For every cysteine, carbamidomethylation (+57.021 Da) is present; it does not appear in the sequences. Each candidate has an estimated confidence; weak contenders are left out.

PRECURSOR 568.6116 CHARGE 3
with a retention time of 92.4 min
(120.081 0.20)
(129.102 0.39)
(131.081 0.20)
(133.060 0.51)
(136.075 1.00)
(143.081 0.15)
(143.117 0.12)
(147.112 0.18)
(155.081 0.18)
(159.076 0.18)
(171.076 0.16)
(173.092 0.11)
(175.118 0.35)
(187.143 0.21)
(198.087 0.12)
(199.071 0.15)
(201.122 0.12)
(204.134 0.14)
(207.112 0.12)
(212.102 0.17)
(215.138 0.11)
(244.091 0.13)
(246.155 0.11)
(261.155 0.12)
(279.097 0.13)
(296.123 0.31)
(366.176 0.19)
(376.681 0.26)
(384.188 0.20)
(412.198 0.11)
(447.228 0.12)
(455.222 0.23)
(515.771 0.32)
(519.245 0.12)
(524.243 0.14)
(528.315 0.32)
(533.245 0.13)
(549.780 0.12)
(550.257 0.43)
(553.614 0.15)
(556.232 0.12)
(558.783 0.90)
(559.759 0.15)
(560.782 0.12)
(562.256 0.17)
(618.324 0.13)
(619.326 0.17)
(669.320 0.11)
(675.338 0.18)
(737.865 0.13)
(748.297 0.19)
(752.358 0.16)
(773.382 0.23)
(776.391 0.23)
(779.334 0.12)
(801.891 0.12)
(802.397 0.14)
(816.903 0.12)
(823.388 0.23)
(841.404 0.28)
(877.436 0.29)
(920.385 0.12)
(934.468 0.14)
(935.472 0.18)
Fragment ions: no assignments
Interpretation: no reliable match
Measured neutral mass: 1702.813 Da

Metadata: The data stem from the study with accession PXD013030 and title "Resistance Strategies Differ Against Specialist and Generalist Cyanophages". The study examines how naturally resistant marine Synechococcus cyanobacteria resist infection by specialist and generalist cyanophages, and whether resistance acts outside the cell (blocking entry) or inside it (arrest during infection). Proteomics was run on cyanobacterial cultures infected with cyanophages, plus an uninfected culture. Conditions of this sample: organism: Synechococcus; treatment: cyanophage infection. Cleaved with trypsin. Fragment spectra were generated by HCD and measured on Q Exactive.